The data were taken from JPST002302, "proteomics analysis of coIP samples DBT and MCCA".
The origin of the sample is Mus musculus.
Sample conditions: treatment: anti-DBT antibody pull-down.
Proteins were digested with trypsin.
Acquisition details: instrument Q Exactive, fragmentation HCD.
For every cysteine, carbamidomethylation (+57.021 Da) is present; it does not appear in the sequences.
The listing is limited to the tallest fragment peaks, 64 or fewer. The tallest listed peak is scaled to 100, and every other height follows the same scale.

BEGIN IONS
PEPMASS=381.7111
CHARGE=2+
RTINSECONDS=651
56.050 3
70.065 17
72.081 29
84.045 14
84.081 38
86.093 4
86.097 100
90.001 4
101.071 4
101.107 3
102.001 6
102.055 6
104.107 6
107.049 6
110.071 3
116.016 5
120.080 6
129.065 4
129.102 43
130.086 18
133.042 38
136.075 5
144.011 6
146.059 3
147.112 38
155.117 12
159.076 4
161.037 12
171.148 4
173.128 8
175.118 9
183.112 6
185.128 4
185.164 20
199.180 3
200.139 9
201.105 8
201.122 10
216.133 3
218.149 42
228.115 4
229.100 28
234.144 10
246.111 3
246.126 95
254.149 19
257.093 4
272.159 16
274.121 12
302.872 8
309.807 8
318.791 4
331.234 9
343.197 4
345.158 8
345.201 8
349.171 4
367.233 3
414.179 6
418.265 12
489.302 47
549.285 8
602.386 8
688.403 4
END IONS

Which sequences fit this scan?
CLASIAK - confident, 99%

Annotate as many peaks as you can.
147.112 = y1 | 218.149 = y2 | 331.234 = y3 | 418.265 = y4 | 489.302 = y5 | 602.386 = y6 | 274.121 = b2 | 345.158 = b3 | 129.102 = y1-H2O | 130.086 = y1-NH3 | 200.139 = y2-H2O | 201.122 = y2-NH3 | 414.179 = b4-H2O | 133.042 = a1 | 246.126 = a2 | 159.076 = internal AS | 185.128 = internal LA | 254.149 = internal LAS-H2O | 272.159 = internal LAS | 343.197 = internal ASIA | 84.081 = imm(K-NH3) | 86.097 = imm(L/I) | 101.107 = imm(K)

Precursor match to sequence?
The m/z should be 381.7126 in theory, so the error is -3.8 ppm.

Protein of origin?
Serotransferrin (TF, Q29443, Bos taurus), residues 663 to 669.

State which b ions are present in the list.
b2 and b3.